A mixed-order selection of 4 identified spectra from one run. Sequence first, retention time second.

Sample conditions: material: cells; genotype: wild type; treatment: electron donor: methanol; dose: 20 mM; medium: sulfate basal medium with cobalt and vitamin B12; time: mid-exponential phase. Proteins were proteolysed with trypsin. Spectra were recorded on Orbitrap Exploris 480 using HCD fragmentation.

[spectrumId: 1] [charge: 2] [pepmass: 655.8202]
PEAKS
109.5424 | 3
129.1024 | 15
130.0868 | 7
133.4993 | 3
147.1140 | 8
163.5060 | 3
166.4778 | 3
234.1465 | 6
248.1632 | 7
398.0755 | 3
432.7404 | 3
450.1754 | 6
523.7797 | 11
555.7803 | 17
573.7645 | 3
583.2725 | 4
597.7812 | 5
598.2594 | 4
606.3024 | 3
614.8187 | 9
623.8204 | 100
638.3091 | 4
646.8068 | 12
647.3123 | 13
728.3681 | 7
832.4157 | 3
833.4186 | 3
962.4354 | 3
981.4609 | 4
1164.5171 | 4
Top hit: AELREESM(ox)TTK
Confidence: high, 99%
What each peak is: 129.1024 = y1-H2O, 130.0868 = y1-NH3, 147.1140 = y1, 248.1632 = y2, 523.7797 = y9-CH4SO^2, 555.7803 = y9^2, 573.7645 = b10-H2O^2, 583.2725 = y5, 623.8204 = precursor-CH4SO^2, 646.8068 = precursor-H2O^2, 647.3123 = precursor-NH3^2, 728.3681 = b6, 962.4354 = b8, 1164.5171 = b10
Retention time: 8.2 min

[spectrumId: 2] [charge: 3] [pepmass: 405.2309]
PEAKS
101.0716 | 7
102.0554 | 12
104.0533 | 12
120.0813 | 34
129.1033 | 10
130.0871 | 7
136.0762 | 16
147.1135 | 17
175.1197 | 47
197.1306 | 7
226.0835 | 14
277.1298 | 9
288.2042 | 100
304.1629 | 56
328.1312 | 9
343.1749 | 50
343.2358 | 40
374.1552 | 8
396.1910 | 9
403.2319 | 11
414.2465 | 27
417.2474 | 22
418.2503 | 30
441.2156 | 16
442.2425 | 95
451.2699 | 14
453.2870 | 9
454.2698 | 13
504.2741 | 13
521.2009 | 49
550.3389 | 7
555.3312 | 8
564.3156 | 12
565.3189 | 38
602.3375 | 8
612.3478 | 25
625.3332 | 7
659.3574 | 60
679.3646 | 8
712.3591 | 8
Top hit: RGEVLGMQPVK
Confidence: high, 99%
What each peak is: 101.0716 = imm Q, 102.0554 = imm E, 104.0533 = imm M, 129.1033 = y1-H2O, 130.0871 = y1-NH3, 147.1135 = y1, 343.1749 = b3, 343.2358 = y3, 414.2465 = a4, 442.2425 = b4, 453.2870 = y4-H2O, 454.2698 = y4-NH3, 555.3312 = b5, 602.3375 = y5, 612.3478 = b6, 659.3574 = y6
Retention time: 16.7 min

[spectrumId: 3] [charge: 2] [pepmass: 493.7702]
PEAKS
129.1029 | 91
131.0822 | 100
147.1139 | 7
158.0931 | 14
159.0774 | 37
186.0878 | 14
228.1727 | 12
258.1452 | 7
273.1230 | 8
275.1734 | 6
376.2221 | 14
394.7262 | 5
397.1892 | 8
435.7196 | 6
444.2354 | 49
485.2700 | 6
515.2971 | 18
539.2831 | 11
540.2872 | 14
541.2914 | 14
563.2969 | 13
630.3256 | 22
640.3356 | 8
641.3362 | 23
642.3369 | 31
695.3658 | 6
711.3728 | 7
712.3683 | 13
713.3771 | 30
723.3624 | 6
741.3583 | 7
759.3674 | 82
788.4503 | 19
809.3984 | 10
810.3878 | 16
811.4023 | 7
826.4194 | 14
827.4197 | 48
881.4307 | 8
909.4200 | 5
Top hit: VKEDGSPVR
Confidence: high, 99%
What each peak is: 158.0931 = y1-NH3, 228.1727 = b2, 435.7196 = y8-NH3^2, 444.2354 = y8^2, 515.2971 = y5, 630.3256 = y6, 741.3583 = y7-H2O, 759.3674 = y7
Retention time: 7.7 min

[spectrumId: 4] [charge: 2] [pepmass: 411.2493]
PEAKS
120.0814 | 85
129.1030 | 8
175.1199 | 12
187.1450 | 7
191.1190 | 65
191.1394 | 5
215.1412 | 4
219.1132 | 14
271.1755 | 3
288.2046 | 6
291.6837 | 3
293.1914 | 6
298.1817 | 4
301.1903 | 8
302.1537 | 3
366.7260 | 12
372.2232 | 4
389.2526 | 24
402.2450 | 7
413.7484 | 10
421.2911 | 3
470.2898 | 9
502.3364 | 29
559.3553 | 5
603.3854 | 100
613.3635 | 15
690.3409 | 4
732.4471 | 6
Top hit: AFTLTLR
Confidence: high, 99%
What each peak is: 120.0814 = imm F, 175.1199 = y1, 187.1450 = internal TL-CO, 191.1190 = a2, 215.1412 = internal TL, 219.1132 = b2, 271.1755 = y2-NH3, 288.2046 = y2, 293.1914 = y5-H2O^2, 302.1537 = b3-H2O, 366.7260 = y6-H2O^2, 372.2232 = y3-NH3, 389.2526 = y3, 402.2450 = precursor-H2O^2, 502.3364 = y4, 603.3854 = y5, 732.4471 = y6-H2O
Retention time: 28.6 min